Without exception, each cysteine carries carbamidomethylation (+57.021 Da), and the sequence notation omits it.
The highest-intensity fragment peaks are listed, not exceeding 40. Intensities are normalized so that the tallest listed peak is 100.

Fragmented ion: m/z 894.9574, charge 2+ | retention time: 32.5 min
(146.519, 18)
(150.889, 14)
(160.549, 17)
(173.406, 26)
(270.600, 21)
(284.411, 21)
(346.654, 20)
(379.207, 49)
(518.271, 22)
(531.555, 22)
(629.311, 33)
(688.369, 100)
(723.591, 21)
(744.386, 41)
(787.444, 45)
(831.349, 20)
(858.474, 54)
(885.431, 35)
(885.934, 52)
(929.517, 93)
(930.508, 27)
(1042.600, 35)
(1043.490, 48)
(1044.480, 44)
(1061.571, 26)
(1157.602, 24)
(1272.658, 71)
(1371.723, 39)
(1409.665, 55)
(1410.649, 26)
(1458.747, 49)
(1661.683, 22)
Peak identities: 518.271 [y4], 688.369 [y6 +GI], 787.444 [y7 +V], 858.474 [y8 +A], 929.517 [y9 +A], 1042.600 [y10 +I], 1272.658 [y12 +DD], 1371.723 [y13 +V], 1458.747 [y14 +S]
Best hit: SSGVSVDDIAAVGITNQR
Confidence: 0.99
Formula: C73H125N23O29 | Precursor error: -0.6 ppm | Explained intensity: 43% | Bond coverage: 9 of 17 | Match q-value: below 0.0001 | Source protein: Glycerol kinase (glpK2, A0A0D8FQZ6) | Protein's organism: Ferrimicrobium acidiphilum | Measured neutral mass: 1787.900 Da | Order not shown by the fragments: S1-V4, G13-I14, T15-R18

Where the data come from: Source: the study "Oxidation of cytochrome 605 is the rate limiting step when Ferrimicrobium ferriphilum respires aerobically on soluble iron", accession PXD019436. Sample origin: Ferrimicrobium acidiphilum DSM 19497. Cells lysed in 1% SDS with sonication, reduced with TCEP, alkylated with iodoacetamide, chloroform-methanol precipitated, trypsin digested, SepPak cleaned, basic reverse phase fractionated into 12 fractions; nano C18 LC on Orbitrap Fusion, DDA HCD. Experimental condition: strain: DSM 19497; material: cells. Protein digestion was performed with trypsin. The fragmentation method was HCD, and the measurements were made on Orbitrap Fusion.